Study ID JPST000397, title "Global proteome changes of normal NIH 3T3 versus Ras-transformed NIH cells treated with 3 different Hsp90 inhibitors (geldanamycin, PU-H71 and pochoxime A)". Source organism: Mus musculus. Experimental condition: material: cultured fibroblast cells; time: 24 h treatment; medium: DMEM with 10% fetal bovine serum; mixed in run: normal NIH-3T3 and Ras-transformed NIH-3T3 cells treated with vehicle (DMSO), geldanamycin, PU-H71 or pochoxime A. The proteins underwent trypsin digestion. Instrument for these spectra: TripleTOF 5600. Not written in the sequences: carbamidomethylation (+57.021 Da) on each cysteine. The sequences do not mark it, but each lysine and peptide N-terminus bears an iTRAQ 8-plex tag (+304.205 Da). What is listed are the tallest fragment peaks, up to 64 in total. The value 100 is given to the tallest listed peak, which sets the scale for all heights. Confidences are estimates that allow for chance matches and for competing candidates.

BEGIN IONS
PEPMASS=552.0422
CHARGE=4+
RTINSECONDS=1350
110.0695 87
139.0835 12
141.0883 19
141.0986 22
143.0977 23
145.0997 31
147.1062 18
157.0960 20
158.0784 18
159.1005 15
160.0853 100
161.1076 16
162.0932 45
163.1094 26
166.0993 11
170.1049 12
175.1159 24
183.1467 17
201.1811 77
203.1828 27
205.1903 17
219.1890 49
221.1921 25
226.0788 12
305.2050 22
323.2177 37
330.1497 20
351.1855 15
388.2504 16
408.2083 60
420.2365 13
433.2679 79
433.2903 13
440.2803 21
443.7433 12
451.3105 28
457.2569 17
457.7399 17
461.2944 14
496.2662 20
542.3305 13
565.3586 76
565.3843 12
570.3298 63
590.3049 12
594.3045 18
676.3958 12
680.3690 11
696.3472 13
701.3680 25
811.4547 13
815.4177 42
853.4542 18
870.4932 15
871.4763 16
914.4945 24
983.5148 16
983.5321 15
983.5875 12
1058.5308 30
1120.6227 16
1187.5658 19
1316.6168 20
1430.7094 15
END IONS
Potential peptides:
1. QHMNVSGEENPLNK, secure, 99%
PTMs: only the fixed ones
Molecular formula: C79[13C]14H153N27[15N]2O30S
Monoisotopic mass: 2204.1469 Da
Backbone bonds with an ion: 11 of 13
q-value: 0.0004
Source protein: Aminopeptidase B (Rnpep, Q8VCT3)
Position in protein: 381-394
Observed mass: 2204.140 Da
Order not shown by the fragments: S6-G7, P11-L12
Peaks accounted for: y(1) = 451.3105, y(2) = 565.3586, y(4) 2+ = 388.2504, b(1) = 433.2679, b(2) = 570.3298, b(3) = 701.3680, b(3) 2+ = 351.1855, b(4) = 815.4177, b(4) 2+ = 408.2083, b(5) = 914.4945, b(5) 2+ = 457.7399, b(7) = 1058.5308, b(8) = 1187.5658, b(8) 2+ = 594.3045, b(9) = 1316.6168, b(6)-H2O = 983.5148, a(2) = 542.3305, immonium H = 110.0695